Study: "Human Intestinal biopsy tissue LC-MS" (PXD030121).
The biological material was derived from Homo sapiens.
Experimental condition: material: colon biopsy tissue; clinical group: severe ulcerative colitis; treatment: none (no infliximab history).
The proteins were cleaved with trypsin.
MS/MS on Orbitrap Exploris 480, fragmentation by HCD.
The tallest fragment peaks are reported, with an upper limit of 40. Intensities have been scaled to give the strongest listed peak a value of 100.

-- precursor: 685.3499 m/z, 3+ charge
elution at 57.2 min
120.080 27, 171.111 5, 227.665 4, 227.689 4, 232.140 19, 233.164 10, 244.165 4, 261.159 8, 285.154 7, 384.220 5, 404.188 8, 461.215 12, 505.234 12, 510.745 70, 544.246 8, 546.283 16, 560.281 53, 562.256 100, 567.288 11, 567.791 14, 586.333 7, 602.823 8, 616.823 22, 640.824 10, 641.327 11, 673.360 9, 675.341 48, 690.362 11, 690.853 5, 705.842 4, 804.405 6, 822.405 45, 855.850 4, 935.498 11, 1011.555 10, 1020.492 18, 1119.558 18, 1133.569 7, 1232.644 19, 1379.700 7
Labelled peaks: 120.08 -> immonium F, 171.11 -> internal GL, 232.14 -> y2, 233.16 -> internal LF-28, 261.16 -> internal LF, 404.19 -> y4, 505.23 -> y5, 510.75 -> b9^2, 544.25 -> y6-18, 560.28 -> b10^2, 562.26 -> y6, 616.82 -> b11^2, 675.34 -> y7, 690.36 -> b12^2, 804.41 -> y8-18, 822.41 -> y8, 935.50 -> y9, 1020.49 -> b9, 1119.56 -> b10, 1232.64 -> b11, 1379.70 -> b12
Ranking:
1) VPGLHHTYDVLFLGTGDGR 0.90
PTMs: none | Formula: C93H140N26O27 | Intensity explained: 77% | Bond coverage: 8 of 18 | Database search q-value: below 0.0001 | Taxon: Homo sapiens